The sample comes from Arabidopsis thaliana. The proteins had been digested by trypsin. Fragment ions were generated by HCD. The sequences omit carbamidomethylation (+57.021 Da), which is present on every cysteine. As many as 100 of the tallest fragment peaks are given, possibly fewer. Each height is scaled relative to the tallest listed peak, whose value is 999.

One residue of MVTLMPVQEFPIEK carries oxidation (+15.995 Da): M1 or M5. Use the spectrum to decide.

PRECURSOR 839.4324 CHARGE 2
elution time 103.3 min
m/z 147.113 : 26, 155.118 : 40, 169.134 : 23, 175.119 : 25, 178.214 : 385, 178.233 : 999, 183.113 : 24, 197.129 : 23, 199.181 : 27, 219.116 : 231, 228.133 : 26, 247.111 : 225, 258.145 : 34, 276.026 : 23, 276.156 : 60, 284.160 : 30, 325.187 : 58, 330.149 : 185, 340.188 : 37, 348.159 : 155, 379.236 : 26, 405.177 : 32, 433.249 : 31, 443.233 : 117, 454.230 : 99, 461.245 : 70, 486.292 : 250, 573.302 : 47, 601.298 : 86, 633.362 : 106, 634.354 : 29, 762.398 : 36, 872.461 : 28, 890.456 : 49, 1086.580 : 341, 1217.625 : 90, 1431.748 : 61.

The modification is placed on M1, which gives M(+15.99)VTLMPVQEFPIEK. The fragment evidence, b2 at 247.111, b3 at 348.159 and y10 at 1217.625, agrees with M1 but not with M5.

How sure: 0.99
Assignments: y1 147.11, internal PV-CO 169.13, b2-CH4SO 183.11, internal PV 197.13, a2 219.12, internal VQ 228.13, b2 247.11, y2-H2O 258.15, y2 276.16, b3-CH4SO 284.16, internal PVQ 325.19, b3-H2O 330.15, internal PIE 340.19, b3 348.16, internal QEF 405.18, a4 433.25, b4-H2O 443.23, internal PVQE 454.23, b4 461.25, y4 486.29, internal PVQEF 601.30, y5 633.36, y6 762.40, y7-H2O 872.46, y7 890.46, y9 1086.58, y10 1217.63, y12 1431.75